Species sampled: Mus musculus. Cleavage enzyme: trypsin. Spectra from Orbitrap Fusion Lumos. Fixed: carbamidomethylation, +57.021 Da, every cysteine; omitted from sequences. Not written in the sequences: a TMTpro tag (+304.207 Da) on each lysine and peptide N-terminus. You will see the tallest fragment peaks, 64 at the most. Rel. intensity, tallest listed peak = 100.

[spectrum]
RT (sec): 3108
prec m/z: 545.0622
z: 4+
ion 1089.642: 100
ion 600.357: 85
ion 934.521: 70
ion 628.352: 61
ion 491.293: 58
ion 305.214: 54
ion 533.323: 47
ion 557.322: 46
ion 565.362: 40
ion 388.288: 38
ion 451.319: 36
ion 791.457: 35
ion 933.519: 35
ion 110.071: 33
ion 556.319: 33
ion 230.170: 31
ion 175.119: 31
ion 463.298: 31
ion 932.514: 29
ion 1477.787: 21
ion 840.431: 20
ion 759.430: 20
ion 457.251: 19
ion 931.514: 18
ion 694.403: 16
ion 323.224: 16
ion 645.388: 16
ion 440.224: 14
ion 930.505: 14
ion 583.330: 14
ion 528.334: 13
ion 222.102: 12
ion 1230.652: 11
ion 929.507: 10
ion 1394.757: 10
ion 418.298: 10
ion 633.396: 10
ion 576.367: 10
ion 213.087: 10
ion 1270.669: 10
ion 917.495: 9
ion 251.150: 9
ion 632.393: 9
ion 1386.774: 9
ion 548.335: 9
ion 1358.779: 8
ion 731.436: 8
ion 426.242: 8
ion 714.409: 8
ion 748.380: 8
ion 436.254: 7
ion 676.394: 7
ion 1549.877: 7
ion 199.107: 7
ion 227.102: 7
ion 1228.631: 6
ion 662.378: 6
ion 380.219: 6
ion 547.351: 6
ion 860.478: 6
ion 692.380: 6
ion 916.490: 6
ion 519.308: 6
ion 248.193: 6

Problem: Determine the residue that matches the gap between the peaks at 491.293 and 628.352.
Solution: With a residue mass of 137.059, histidine (H) matches the gap of 137.059.

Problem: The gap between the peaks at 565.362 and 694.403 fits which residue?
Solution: Difference 129.041, in line with glutamate (E) (residue mass 129.043).

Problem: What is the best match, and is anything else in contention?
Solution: WHPDKNPENK [99%]

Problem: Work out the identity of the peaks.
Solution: 110.071 is immonium H; 305.214 is cleaved tag; 451.319 is y(1)+; 463.298 is a(1)+; 491.293 is b(1)+; 547.351 is y(2)-H2O+; 548.335 is y(2)-NH3+; 565.362 is y(2)+; 600.357 is a(2)+; 628.352 is b(2)+; 645.388 is int. PDK; 662.378 is int. DKN; 676.394 is y(3)-H2O+; 694.403 is y(3)+; 759.430 is int. PDKN; 791.457 is y(4)+; 840.431 is b(4)+; 1358.779 is a(6)+; 1386.774 is b(6)+; 1549.877 is y(8)+